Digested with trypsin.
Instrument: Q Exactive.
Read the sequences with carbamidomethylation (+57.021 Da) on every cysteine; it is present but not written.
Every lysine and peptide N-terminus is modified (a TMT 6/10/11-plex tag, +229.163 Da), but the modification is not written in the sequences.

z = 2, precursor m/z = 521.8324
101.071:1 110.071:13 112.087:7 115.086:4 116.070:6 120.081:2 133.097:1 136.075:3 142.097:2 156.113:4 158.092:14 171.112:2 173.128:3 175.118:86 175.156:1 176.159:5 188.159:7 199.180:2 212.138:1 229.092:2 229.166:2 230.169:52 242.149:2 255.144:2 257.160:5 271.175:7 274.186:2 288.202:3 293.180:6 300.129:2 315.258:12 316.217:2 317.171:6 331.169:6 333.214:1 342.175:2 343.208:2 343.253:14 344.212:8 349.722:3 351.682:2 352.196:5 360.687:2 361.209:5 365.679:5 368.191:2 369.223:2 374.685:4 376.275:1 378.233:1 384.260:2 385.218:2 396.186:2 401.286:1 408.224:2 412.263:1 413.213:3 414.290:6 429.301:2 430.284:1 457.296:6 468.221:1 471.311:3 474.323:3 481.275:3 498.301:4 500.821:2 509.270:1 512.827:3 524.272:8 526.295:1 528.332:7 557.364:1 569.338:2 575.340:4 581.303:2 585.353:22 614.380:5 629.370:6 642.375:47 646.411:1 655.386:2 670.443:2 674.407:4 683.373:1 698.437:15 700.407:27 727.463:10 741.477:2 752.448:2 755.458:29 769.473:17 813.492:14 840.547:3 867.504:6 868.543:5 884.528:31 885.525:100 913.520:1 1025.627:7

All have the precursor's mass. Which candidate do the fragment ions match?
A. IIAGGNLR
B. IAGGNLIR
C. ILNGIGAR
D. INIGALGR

B
The b and y ions that match come to 6 for A, 12 for B, 4 for C and 6 for D.

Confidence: confident
What each peak is: 175.118: y1, 288.202: y2, 401.286: y3, 629.370: y6, 700.407: y7, 343.253: b1, 414.290: b2, 471.311: b3, 528.332: b4, 642.375: b5, 755.458: b6, 868.543: b7, 158.092: y1-NH3, 271.175: y2-NH3, 384.260: y3-NH3, 498.301: y4-NH3, 315.258: a1, 614.380: a5, 727.463: a6, 840.547: a7, 512.827: precursor-H2O^2+, 229.092: int GGN, 300.129: int AGGN, 342.175: int GGNL, 112.087: imm R-NH3, 230.169: whole tag